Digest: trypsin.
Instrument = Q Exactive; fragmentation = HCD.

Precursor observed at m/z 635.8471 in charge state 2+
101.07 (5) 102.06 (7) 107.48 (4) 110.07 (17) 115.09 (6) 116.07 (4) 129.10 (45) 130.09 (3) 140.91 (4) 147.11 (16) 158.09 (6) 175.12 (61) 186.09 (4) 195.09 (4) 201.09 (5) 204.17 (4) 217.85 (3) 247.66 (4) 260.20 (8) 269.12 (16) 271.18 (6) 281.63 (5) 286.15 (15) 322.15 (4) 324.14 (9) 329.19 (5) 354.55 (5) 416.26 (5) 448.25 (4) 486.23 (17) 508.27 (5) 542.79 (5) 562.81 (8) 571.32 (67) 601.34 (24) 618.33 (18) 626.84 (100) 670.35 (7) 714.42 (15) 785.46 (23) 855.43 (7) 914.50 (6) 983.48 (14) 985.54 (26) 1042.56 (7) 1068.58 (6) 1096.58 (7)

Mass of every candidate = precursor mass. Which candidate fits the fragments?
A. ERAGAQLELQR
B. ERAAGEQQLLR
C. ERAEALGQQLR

C
Tally of matched b and y ions: 8 for A, 7 for B and 14 for C.

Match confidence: confident
Marked peaks: 626.84 (prec-H2O²⁺), 571.32 (y10²⁺), 175.12 (y1), 985.54 (y9), 601.34 (y5), 785.46 (y7), 486.23 (b4), 269.12 (b2-NH3), 286.15 (b2), 714.42 (y6), 983.48 (b9), 562.81 (y10-NH3²⁺), 670.35 (b6), 102.06 (a1), 855.43 (b8), 1096.58 (b10), 1068.58 (a10), 158.09 (y1-NH3), 914.50 (y8), 271.18 (y2-NH3), 416.26 (y3), 101.07 (Q immonium), 329.19 (a3), 201.09 (internal AE), 186.09 (internal GQ)